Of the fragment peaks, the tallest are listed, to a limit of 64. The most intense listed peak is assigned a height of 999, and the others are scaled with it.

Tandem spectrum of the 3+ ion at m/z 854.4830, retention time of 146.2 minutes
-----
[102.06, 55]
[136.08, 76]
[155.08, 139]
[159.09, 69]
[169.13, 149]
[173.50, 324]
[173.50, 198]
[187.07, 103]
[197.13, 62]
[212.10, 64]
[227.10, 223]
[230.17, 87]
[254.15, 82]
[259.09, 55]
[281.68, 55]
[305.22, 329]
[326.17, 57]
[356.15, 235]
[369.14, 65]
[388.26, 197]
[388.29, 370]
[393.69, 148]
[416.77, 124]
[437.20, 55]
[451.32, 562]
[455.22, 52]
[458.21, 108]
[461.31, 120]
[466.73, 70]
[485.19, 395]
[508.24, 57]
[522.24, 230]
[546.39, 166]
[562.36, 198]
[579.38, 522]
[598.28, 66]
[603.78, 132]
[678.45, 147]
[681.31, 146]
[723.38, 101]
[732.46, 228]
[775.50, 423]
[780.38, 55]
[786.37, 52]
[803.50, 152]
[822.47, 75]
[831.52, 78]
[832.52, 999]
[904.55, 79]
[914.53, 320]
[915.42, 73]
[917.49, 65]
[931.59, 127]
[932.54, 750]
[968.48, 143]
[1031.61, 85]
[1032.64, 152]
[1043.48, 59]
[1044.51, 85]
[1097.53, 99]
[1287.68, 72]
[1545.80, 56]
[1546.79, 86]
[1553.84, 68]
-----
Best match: EAGELK[+304.2071]PEEEITVGPVQK[+304.2071], 0.99
Modified residues: a TMTpro tag on K6 and a TMTpro tag on K18 | Formula: C101[13C]14H191N23[15N]4O37 | Calculated mass: 2560.4245 Da | Precursor error: +1.0 ppm | Matched intensity: 67% | Source protein: Coatomer subunit beta (Copb1, Q9JIF7) | Residues: 496-513 | Taxon: Mus musculus
Explained peaks:
y5: 832.52
b6: 932.54
y1: 451.32
y2: 579.38
y4: 775.50
PEEE internal: 485.19
intact tag: 305.22
b6-H2O: 914.53
PEE internal: 356.15
GELK[+304.2071] internal: 732.46
PE internal: 227.10
y2-NH3: 562.36
y4^2+: 388.26
LK[+304.2071] internal: 546.39
y7: 1032.64
PV-CO internal: 169.13
y3: 678.45
GP internal: 155.08
y6: 931.59
y5^2+: 416.77
GE internal: 187.07
y13^2+: 1031.61
VGP internal: 254.15
a6: 904.55
b9: 1287.68
PEEEI internal: 598.28
b4-H2O: 369.14
PV internal: 197.13
y2-NH3^2+: 281.68
EE internal: 259.09
a1: 102.06

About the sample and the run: The material is from Mus musculus. Cleaved with trypsin. The instrument in this experiment was Orbitrap Fusion; ions were fragmented by HCD.